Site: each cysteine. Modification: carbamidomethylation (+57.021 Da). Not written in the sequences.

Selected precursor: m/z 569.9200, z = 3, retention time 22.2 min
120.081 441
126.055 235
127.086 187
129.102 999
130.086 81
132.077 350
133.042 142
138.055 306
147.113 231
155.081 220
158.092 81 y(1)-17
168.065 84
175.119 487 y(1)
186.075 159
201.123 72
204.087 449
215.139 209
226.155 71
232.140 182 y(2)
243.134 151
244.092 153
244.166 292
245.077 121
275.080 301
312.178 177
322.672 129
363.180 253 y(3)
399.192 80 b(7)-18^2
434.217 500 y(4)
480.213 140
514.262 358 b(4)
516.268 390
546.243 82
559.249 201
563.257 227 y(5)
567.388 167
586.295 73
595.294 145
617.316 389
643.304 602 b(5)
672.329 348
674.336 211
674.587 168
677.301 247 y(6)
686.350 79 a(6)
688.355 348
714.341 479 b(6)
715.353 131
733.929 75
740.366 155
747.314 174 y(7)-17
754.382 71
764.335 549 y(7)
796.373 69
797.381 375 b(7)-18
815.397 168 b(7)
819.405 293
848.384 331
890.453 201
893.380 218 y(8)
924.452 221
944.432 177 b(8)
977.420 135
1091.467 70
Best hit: RELDEATESNEAMGR
ID confidence: very likely
Lower-ranked matches: none close
Elemental formula: C66H110N22O29S | Backbone bonds with an ion: 11 of 14 | Protein: Myosin-11 (MYH11, P35749) | Position in protein: 1905-1919 | Measured neutral mass: 1706.738 Da

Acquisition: Sample: Homo sapiens. Recorded for this sample: material: saphenous vein tissue; clinical group: varicose vein; extract: 4 M guanidine hydrochloride extract. Ion dissociation was performed by HCD.